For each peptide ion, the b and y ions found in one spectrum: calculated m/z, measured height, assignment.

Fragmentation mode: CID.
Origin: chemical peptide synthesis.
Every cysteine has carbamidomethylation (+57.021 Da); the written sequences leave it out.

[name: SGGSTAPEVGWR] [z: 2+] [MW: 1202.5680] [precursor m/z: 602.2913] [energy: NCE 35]
- (175.119;0.02) [y(1)]
- (202.082;0.02) [b(3)]
- (289.114;0.03) [b(4)]
- (361.198;0.02) [y(2)]
- (372.195;0.05) [y(6)^2]
- (390.162;0.03) [b(5)]
- (407.714;0.03) [y(7)^2]
- (418.220;0.13) [y(3)]
- (461.199;0.18) [b(6)]
- (501.754;0.06) [y(9)^2]
- (517.288;0.06) [y(4)]
- (530.265;0.05) [y(10)^2]
- (558.252;0.05) [b(7)]
- (558.775;0.05) [y(11)^2]
- (646.331;0.02) [y(5)]
- (687.294;0.03) [b(8)]
- (743.383;1.00) [y(6)]
- (786.363;0.07) [b(9)]
- (814.421;0.22) [y(7)]
- (843.384;0.02) [b(10)]
- (915.468;0.11) [y(8)]
- (1002.500;0.03) [y(9)]
- (1029.464;0.09) [b(11)]
END

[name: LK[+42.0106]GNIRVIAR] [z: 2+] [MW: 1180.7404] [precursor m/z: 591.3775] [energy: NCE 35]
- (175.119;0.18) [y(1)]
- (246.156;0.11) [y(2)]
- (284.197;0.34) [b(2)]
- (341.218;0.12) [b(3)]
- (359.240;0.13) [y(3)]
- (362.727;0.04) [b(6)^2]
- (364.250;0.05) [y(6)^2]
- (412.261;0.24) [b(7)^2]
- (421.272;0.07) [y(7)^2]
- (449.783;0.22) [y(8)^2]
- (455.261;0.17) [b(4)]
- (458.309;0.29) [y(4)]
- (468.803;0.18) [b(8)^2]
- (504.322;0.11) [b(9)^2]
- (534.835;0.29) [y(9)^2]
- (568.345;0.23) [b(5)]
- (614.410;0.05) [y(5)]
- (724.446;0.22) [b(6)]
- (727.494;0.03) [y(6)]
- (823.515;0.17) [b(7)]
- (841.537;0.02) [y(7)]
- (898.558;0.08) [y(8)]
- (936.599;0.36) [b(8)]
- (1007.636;1.00) [b(9)]
- (1068.664;0.04) [y(9)]
END

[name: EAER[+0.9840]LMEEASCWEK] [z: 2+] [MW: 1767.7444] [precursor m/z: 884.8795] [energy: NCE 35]
- (276.155;0.03) [y(2)]
- (330.130;0.02) [b(3)]
- (462.235;0.31) [y(3)]
- (487.215;0.07) [b(4)]
- (574.250;0.05) [b(10)^2]
- (585.234;0.03) [y(9)^2]
- (600.299;0.13) [b(5)]
- (622.265;0.56) [y(4)]
- (654.266;0.04) [b(11)^2]
- (709.297;1.00) [y(5)]
- (720.318;0.07) [y(11)^2]
- (731.339;0.12) [b(6)]
- (780.334;0.72) [y(6)]
- (784.840;0.06) [y(12)^2]
- (811.827;0.01) [b(13)^2]
- (820.358;0.05) [y(13)^2]
- (860.382;0.15) [b(7)]
- (909.377;0.66) [y(7)]
- (989.424;0.12) [b(8)]
- (1038.420;0.91) [y(8)]
- (1060.462;0.32) [b(9)]
- (1147.494;0.20) [b(10)]
- (1169.460;1.00) [y(9)]
- (1282.544;0.53) [y(10)]
- (1307.524;0.10) [b(11)]
- (1439.629;0.07) [y(11)]
- (1493.604;0.08) [b(12)]
- (1622.646;0.14) [b(13)]
- (1639.709;0.04) [y(13)]
END

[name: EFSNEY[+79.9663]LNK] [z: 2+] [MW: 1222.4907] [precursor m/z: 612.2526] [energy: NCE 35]
- (261.156;0.36) [y(2)]
- (277.118;0.09) [b(2)]
- (309.138;0.03) [y(4)^2]
- (364.150;0.02) [b(3)]
- (374.240;0.41) [y(3)]
- (430.681;0.18) [y(6)^2]
- (474.197;1.00) [y(7)^2]
- (478.193;0.03) [b(4)]
- (547.731;0.12) [y(8)^2]
- (617.269;0.35) [y(4)]
- (746.312;0.65) [y(5)]
- (850.266;0.05) [b(6)]
- (860.355;0.41) [y(6)]
- (947.387;0.66) [y(7)]
- (963.350;0.07) [b(7)]
- (1077.392;0.11) [b(8)]
- (1094.455;0.02) [y(8)]
END

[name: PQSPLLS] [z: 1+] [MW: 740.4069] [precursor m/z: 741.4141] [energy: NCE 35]
- (226.119;0.03) [b(2)]
- (313.151;0.15) [b(3)]
- (410.203;0.06) [b(4)]
- (429.271;0.32) [y(4)]
- (516.303;0.27) [y(5)]
- (523.287;0.11) [b(5)]
- (636.372;1.00) [b(6)]
END

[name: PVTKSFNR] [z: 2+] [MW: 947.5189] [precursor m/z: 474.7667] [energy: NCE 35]
- (175.119;0.22) [y(1)]
- (197.128;0.23) [b(2)]
- (262.135;0.08) [y(4)^2]
- (289.162;0.15) [y(2)]
- (298.176;0.26) [b(3)]
- (326.182;0.03) [y(5)^2]
- (376.706;0.25) [y(6)^2]
- (426.271;0.25) [b(4)]
- (436.230;1.00) [y(3)]
- (513.303;0.12) [b(5)]
- (523.262;0.34) [y(4)]
- (651.357;0.17) [y(5)]
- (660.372;0.08) [b(6)]
- (752.405;0.52) [y(6)]
- (774.414;0.11) [b(7)]
- (851.473;0.03) [y(7)]
END

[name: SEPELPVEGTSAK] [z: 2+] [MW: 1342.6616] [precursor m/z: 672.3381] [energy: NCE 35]
- (556.261;0.06) [b(5)]
- (564.301;1.00) [y(11)^2]
- (788.415;0.11) [y(8)]
- (901.499;0.02) [y(9)]
- (1127.594;0.05) [y(11)]
END

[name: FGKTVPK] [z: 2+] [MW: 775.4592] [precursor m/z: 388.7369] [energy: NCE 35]
- (147.113;0.21) [y(1)]
- (205.097;0.12) [b(2)]
- (244.166;1.00) [y(2)]
- (286.692;0.28) [y(5)^2]
- (315.684;0.27) [b(6)^2]
- (333.192;0.16) [b(3)]
- (343.234;0.09) [y(3)]
- (434.240;0.11) [b(4)]
- (444.282;0.34) [y(4)]
- (533.308;1.00) [b(5)]
- (572.377;0.25) [y(5)]
- (629.398;0.40) [y(6)]
- (630.361;0.45) [b(6)]
END

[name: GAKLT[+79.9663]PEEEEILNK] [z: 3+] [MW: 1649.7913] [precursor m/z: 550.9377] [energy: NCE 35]
- (185.626;0.01) [b(4)^2]
- (187.624;0.01) [y(3)^2]
- (244.166;0.05) [y(4)^2]
- (257.161;0.03) [b(3)]
- (261.156;0.18) [y(2)]
- (276.133;0.02) [b(5)^2]
- (308.687;0.02) [y(5)^2]
- (370.245;0.08) [b(4)]
- (373.208;0.07) [y(6)^2]
- (374.240;0.30) [y(3)]
- (389.181;0.25) [b(7)^2]
- (437.729;0.21) [y(7)^2]
- (453.702;0.34) [b(8)^2]
- (487.324;0.19) [y(4)]
- (502.251;0.17) [y(8)^2]
- (518.223;1.00) [b(9)^2]
- (582.745;0.14) [b(10)^2]
- (616.366;0.24) [y(5)]
- (639.287;0.17) [b(11)^2]
- (641.284;0.06) [y(10)^2]
- (648.312;0.02) [b(6)]
- (695.829;0.10) [b(12)^2]
- (697.826;0.07) [y(11)^2]
- (745.409;0.29) [y(6)]
- (752.850;0.23) [b(13)^2]
- (761.874;0.11) [y(12)^2]
- (777.354;0.17) [b(7)]
- (797.392;0.02) [y(13)^2]
- (874.452;0.21) [y(7)]
- (906.397;0.05) [b(8)]
- (1035.439;0.02) [b(9)]
- (1164.482;0.01) [b(10)]
END